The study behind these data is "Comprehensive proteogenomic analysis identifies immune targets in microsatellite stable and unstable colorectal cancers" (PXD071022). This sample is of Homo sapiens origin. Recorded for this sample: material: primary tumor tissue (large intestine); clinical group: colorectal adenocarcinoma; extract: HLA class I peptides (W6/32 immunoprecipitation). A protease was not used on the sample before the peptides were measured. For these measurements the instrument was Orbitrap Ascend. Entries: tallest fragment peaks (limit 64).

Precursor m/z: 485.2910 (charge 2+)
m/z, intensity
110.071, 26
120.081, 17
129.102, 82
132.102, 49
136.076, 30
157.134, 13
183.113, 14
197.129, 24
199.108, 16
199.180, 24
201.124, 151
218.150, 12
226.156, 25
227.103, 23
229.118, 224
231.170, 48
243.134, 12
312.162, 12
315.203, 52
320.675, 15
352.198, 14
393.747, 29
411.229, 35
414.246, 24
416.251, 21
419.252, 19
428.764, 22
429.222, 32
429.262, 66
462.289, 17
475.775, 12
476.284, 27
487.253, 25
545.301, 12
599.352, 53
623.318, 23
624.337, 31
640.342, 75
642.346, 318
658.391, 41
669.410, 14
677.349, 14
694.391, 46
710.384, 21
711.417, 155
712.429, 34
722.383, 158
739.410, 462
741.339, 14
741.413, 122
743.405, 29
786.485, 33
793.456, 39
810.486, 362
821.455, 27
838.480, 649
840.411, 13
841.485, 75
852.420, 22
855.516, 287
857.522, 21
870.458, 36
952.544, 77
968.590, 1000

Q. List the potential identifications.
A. KERPEVVL, 99%

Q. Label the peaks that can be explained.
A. y1+ (132.102) | y2+ (231.170) | b5-NH3++ (312.162) | b5++ (320.675) | b7-NH3++ (411.229) | b3+ (414.246) | p-H2O++ (476.284) | b5-NH3+ (623.318) | b5+ (640.342) | a6+ (711.417) | y6+ (712.429) | b6-NH3+ (722.383) | b6+ (739.410) | a7+ (810.486) | b7-NH3+ (821.455) | b7+ (838.480) | y7+ (841.485)

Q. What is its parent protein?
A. Inositol hexakisphosphate kinase 2 (IP6K2, Q9UHH9), residues 338 to 345.

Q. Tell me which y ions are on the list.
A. y1, y2, y6 and y7.

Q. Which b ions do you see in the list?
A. b3, b5, b6 and b7.